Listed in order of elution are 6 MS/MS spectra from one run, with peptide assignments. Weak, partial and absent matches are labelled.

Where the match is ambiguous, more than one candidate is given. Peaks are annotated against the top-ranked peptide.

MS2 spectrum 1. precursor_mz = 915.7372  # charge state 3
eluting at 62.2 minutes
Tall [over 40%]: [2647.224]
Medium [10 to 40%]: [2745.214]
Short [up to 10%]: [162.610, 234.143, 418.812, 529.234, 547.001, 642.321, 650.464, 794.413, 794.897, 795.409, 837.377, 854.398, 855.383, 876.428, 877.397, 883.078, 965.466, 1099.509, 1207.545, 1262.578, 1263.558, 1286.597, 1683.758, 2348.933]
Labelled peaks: 234.143 = y2 +SK | 529.234 = b5 | 642.321 = b6 +I | 854.398 = b8 +PD | 1099.509 = b11 +TSG | 1262.578 = b12 +Y | 965.466 = y9-H3PO4 | 1286.597 = y12-H3PO4 | 837.377 = b8-NH3 | 1207.545 = b23-H3PO4^2 | 883.078 = precursor-H3PO4^3 | 2745.214 = precursor
Peptide: AGREDIPDTSGYVSAYKGQGS(+79.97)YESK
Match probability: 50%
Not ruled out: AGREDIPDTSGYVS(+79.97)AYKGQGSYESK (40%)
Localization is not certain.

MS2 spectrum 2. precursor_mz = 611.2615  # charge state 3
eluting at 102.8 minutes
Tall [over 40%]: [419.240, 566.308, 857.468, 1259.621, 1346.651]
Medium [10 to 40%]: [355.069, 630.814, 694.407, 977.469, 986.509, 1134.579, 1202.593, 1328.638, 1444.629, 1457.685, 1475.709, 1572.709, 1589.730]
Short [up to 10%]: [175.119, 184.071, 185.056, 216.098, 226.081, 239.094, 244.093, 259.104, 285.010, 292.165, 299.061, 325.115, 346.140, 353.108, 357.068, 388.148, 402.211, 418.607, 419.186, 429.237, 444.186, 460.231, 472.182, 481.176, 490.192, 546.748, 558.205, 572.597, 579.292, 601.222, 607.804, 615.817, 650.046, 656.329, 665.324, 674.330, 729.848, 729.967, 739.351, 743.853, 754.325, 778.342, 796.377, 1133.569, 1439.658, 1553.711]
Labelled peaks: 175.119 = y1 +R | 419.240 = y3 +PF | 566.308 = y4 +F | 694.407 = y5 +K | 857.468 = y6 +Y | 429.237 = y6^2 | 986.509 = y7 +E | 1133.569 = y8 +F | 1444.629 = y11 +SGS(+79.97) | 259.104 = b3 +GSN | 388.148 = b4 +E | 402.211 = y3-NH3 | 1202.593 = y9-H3PO4 | 1259.621 = y10-H3PO4 | 1346.651 = y11-H3PO4 | 1589.730 = y13-H3PO4 | 601.222 = b7-H3PO4 | 216.098 = internal NE-CO | 226.081 = internal NE-H2O | 244.093 = internal NE | 292.165 = internal YK
Peptide: GSNESGS(+79.97)FEYKFPFR
Match probability: 95%
Not ruled out: none

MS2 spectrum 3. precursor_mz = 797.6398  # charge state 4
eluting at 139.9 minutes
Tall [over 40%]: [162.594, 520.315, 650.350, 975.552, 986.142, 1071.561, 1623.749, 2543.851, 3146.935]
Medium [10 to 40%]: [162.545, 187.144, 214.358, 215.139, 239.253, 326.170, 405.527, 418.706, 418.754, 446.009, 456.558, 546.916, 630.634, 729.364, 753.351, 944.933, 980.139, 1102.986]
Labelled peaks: 520.315 = y4 | 975.552 = y8 | 944.933 = y15^2 | 215.139 = b2 +IT | 1071.561 = b9 | 1623.749 = y13-NH3 | 326.170 = b3-H2O | 187.144 = a2
Peptide: ITELDKELEEVTM(+15.99)QLQDT(+79.97)PEKTPYIK
Match probability: 55%
Not ruled out: none

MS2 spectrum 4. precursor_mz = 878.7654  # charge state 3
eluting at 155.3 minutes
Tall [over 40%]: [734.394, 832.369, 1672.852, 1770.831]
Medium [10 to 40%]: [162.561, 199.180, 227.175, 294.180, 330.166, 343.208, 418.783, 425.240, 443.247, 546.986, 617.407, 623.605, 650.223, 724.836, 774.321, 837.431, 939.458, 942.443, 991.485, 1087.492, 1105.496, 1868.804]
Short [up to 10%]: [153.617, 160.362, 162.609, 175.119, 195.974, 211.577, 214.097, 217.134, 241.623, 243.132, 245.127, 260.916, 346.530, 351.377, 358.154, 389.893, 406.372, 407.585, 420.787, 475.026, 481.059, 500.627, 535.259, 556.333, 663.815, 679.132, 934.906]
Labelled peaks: 175.119 = y1 +R | 343.208 = y3 +PA | 832.369 = y7 | 1868.804 = y17 | 934.906 = y17^2 | 227.175 = b2 +LL | 443.247 = b4 +SE | 556.333 = b5 +L | 734.394 = y7-H3PO4 | 1770.831 = y17-H3PO4 | 425.240 = b4-H2O | 199.180 = a2 | 243.132 = internal EL | 294.180 = internal PPV | 330.166 = internal LSE
Peptide: LLSELPLPPVLPGGDHS(+79.97)PPQS(+79.97)PAR
Match probability: 90%
Not ruled out: none

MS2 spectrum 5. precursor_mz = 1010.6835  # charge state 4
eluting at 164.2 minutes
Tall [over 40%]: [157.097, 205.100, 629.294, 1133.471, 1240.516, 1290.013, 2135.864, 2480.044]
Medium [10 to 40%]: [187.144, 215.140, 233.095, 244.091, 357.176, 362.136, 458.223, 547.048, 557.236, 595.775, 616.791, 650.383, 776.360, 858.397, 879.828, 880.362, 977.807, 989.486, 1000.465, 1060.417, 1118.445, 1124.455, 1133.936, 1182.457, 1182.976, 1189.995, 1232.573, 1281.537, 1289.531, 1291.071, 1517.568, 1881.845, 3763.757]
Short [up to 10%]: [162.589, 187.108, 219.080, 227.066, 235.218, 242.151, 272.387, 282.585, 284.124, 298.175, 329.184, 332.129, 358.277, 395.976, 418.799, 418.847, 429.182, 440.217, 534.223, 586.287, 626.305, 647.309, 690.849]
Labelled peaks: 879.828 = y14^2 | 1060.417 = y17^2 +FDV | 1182.457 = y19^2 +ED | 1289.531 = y21^2 +TI | 233.095 = b2 +TM | 362.136 = b3 +E | 534.223 = b5 +AT | 647.309 = b6 +L | 989.486 = b9 +QTI | 1232.573 = b11 +QD | 776.360 = y7-H3PO4 | 1000.465 = y9-H3PO4 | 1133.471 = y19-H3PO4^2 | 1189.995 = y20-H3PO4^2 | 2480.044 = y21-H3PO4 | 1240.516 = y21-H3PO4^2 | 629.294 = b6-H2O | 858.397 = b8-H2O | 205.100 = a2 | 187.144 = internal TL-CO | 215.140 = internal TL | 219.080 = internal SM | 242.151 = internal LQ | 244.091 = internal QD | 332.129 = internal MEA | 357.176 = internal IQD | 458.223 = internal TIQD
Peptide: TMEATLQTIQDMVTIEDFDVTDC(+57.02)FHHSNSMES(+79.97)VK
Match probability: 55%
Not ruled out: TMEATLQTIQDMVTIEDFDVTDC(+57.02)FHHSNS(+79.97)MESVK (35%)
Localization is not certain.

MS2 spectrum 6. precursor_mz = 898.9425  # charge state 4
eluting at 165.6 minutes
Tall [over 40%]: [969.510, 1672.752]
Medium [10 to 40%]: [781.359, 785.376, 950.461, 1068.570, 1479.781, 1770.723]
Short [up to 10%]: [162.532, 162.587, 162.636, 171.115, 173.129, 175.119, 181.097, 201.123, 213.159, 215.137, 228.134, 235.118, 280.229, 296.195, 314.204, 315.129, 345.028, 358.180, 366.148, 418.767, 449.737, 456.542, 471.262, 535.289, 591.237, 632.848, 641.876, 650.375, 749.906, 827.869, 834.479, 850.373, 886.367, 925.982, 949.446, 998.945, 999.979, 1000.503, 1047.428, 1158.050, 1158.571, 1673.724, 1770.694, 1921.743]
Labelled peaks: 175.119 = y1 +R | 781.359 = y6 | 1047.428 = y8 +VS(+79.97) | 1770.723 = y14 | 998.945 = y16^2 +II | 358.180 = b3 +M(+15.99)PI | 471.262 = b4 +I | 785.376 = b7 +QDA | 969.510 = b9 +LA | 1068.570 = b10 +V | 850.373 = y7-H3PO4 | 949.446 = y8-H3PO4 | 1672.752 = y14-H3PO4 | 181.097 = b2-CH4SO | 1479.781 = b14-H2O | 171.115 = internal AV | 173.129 = internal TV-CO | 201.123 = internal TV | 213.159 = internal VL | 215.137 = internal LT | 235.118 = internal PH | 315.129 = internal QDA
Peptide: M(+15.99)PIIQDALAVLTNTVIIPHSTWDVS(+79.97)PHQEDR
Match probability: 90%
Not ruled out: none

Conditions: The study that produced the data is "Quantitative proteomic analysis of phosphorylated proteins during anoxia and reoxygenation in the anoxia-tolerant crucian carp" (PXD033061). Organism: Carassius carassius. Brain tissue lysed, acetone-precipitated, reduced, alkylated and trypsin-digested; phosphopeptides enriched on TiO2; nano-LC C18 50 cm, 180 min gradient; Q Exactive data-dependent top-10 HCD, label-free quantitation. Sample details: material: brain; extract: phosphopeptides (TiO2 enrichment). The sample was digested using trypsin. For these measurements the instrument was Q Exactive.